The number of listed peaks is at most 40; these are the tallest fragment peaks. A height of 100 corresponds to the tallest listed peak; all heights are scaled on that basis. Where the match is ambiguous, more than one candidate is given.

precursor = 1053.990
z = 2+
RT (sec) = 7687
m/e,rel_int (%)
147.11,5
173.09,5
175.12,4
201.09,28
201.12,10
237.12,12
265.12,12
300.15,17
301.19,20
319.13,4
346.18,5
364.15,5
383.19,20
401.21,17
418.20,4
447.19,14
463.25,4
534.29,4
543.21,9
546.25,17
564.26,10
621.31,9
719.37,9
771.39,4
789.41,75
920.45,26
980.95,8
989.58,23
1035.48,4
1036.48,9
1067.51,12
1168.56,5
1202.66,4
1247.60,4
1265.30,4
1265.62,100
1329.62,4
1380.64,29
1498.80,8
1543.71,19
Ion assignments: {"147.11": "y1", "173.09": "a2", "201.09": "b2", "201.12": "internal VT", "237.12": "internal TY-CO", "265.12": "internal TY", "300.15": "b3", "346.18": "internal PTF", "383.19": "b4-H2O", "401.21": "b4", "463.25": "y4", "534.29": "y5", "543.21": "internal TYYD", "546.25": "b5-H2O", "564.26": "b5", "621.31": "y6", "789.41": "y8", "920.45": "y9", "1067.51": "y10", "1168.56": "y11", "1247.60": "y12-H2O", "1265.62": "y12", "1380.64": "y13", "1543.71": "y14"}
Putative peptide: AEVTYYDPTFMPASAQSTK
Certainty: very high
Mods: none
Monoisotopic mass: 2105.9616 Da
Share of listed intensity explained: 78%
Taxon: Homo sapiens
Order taken from the database: A1-E2, P12-A13, Q16-T18

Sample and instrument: The biological material was derived from Homo sapiens. The sample: strain: OVISE; material: cultured cells; genotype: ARID1A mutant with tet-inducible wild-type ARID1A; treatment: doxycycline (ARID1A induction); dose: 1 µg/ml; time: 96 h; medium: RPMI 1640 with 10% fetal calf serum. Protease: trypsin. These are HCD spectra.